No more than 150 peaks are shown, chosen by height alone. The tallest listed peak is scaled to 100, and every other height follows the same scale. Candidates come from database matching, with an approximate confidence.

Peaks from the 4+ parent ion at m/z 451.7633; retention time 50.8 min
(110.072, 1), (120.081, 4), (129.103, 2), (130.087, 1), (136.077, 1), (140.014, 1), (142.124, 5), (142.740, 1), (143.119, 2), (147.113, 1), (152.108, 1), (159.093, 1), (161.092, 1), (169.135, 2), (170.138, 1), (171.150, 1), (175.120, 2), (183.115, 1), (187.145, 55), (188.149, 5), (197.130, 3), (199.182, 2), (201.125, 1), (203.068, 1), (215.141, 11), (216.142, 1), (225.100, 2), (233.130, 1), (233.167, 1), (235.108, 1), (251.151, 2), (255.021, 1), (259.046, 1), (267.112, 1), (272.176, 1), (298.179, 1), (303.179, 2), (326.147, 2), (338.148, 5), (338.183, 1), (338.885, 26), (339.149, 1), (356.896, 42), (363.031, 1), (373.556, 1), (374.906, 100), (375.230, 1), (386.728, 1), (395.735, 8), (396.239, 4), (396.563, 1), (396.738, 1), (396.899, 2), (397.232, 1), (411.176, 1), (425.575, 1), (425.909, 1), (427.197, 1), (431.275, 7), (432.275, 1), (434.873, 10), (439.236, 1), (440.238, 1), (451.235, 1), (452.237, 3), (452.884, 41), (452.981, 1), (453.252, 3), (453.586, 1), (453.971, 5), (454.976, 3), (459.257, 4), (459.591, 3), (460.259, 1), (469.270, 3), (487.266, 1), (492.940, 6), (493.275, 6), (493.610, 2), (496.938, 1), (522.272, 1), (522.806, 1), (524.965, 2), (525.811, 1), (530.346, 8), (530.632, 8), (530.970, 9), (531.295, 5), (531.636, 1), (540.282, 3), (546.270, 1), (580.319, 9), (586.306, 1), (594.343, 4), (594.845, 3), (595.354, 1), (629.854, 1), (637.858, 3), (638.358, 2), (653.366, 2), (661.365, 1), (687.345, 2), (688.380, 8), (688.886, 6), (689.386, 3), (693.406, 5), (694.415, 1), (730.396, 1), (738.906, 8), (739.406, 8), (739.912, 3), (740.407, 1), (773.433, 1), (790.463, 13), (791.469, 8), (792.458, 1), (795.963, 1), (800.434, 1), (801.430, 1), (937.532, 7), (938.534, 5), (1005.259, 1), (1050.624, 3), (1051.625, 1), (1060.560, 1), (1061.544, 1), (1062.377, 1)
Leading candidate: TILTTSHLFPYVKKR
Est. probability: 0.90
Other candidates: none found
Modified residues: none
Elemental formula: C85H138N22O21
Theoretical neutral mass: 1803.0407 Da
Intensity explained: 18%
From protein: Dedicator of cytokinesis protein 10 (DOCK10, Q96BY6)
Position in protein: 2001-2015
Taxon: Homo sapiens
Residues the ladder does not order: T1-I2, F9-K13, K14-R15
Peak identities:
152.108 → y_2^2
469.270 → y_7^2
1050.624 → y_8
525.811 → y_8^2
594.343 → y_9^2
396.563 → y_9^3
637.858 → y_10^2
425.575 → y_10^3
688.380 → y_11^2
459.257 → y_11^3
738.906 → y_12^2
492.940 → y_12^3
530.632 → y_13^3
730.396 → y_12-NH3^2
110.072 → imm. H
120.081 → imm. F
136.077 → imm. Y
425.909 → y_10^3 isotope
459.591 → y_11^3 isotope
493.275 → y_12^3 isotope
493.610 → y_12^3 2nd isotope
530.970 → y_13^3 isotope
594.845 → y_9^2 isotope
638.358 → y_10^2 isotope
688.886 → y_11^2 isotope
689.386 → y_11^2 2nd isotope
739.406 → y_12^2 isotope
739.912 → y_12^2 2nd isotope
740.407 → y_12^2 3rd isotope
1051.625 → y_8 isotope

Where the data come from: The biological source of the sample is Homo sapiens. The digest was prepared with trypsin. Frag. method: HCD.